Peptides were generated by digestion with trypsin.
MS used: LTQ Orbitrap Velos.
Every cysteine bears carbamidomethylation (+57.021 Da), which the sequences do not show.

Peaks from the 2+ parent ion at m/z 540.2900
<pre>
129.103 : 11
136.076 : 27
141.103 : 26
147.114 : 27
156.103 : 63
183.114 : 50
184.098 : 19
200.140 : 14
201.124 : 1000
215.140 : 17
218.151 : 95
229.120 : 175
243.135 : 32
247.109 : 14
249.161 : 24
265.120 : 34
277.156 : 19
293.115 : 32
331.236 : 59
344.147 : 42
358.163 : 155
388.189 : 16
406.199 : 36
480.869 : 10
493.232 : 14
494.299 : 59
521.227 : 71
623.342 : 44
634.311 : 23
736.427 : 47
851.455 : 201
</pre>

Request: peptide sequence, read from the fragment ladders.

A precursor at m/z 540.2900 with charge 2+ means a neutral mass of 1078.565 Da.

y fragments, read from the C-terminus, starting with one water and one proton (19.018):
y1 147.114: +128.096 = K
y2 218.151: +71.037 = A
y3 331.236: +113.085 = L/I
y4 494.299: +163.063 = Y
y5 623.342: +129.043 = E
y6 736.427: +113.085 = L/I
y7 851.455: +115.028 = D
Intact peptide (MH+) less the final y ion: 228.12 = tentatively D + L/I, or E + V, order unknown

b series, read from the N-terminus, starting from a proton (1.007):
b2 229.120: +228.113 = tentatively D + L/I, or E + V, or M + P, order unknown
b3 344.147: +115.027 = D

Combined: <228.113>DLEYLAK. These steps give only the mass of each gap. L = Leu or Ile.

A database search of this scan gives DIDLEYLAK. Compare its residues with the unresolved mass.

228.113: DI, 228.111 by calculation
Its calculated mass is 1078.555 Da, and the precursor gives 1078.565.

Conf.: very strong
Peaks accounted for:
  129.103 y1-H2O
  136.076 imm Y
  147.114 y1
  200.140 y2-H2O
  201.124 a2
  215.140 LE-CO internal
  218.151 y2
  229.120 b2
  243.135 LE internal
  249.161 YL-CO internal
  265.120 EY-CO internal
  277.156 YL internal
  293.115 EY internal
  331.236 y3
  344.147 b3
  358.163 DLE internal
  388.189 LEY-H2O internal
  406.199 LEY internal
  494.299 y4
  521.227 DLEY internal
  623.342 y5
  736.427 y6
  851.455 y7